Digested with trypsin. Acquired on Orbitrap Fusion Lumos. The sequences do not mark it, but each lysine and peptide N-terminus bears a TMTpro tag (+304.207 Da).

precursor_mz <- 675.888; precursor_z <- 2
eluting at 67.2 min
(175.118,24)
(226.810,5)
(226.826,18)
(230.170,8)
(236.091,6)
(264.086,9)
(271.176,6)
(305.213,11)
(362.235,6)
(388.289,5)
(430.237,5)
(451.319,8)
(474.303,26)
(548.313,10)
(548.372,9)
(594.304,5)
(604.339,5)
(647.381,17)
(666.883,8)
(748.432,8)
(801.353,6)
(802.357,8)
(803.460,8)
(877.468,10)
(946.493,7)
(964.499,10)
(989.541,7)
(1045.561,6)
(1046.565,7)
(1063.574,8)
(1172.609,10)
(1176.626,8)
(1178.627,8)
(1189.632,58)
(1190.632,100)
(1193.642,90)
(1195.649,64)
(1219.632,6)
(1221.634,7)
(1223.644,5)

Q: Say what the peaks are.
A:
y4	474.303
y1	175.118
b3	647.381
tag ion	305.213
b2	548.313
b5	877.468
b6	964.499
y7	803.460
b4	748.432
b7	1063.574
precursor-H2O^2+	666.883
y8	989.541
b7-H2O 13C	1046.565
b6-H2O	946.493
b1	362.235
b7-H2O	1045.561
y2-NH3	271.176

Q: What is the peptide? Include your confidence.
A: GWVTESVIR (confidence 0.99)

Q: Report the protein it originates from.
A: Lycopene cyclase (Bd1730, Q6MMA6), residues 230 to 238.

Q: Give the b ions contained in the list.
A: b1, b2, b3, b4, b5, b6 and b7.

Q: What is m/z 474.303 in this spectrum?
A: mz=474.303; ion=y4; description=the last 4 residues (SVIR), charge 1+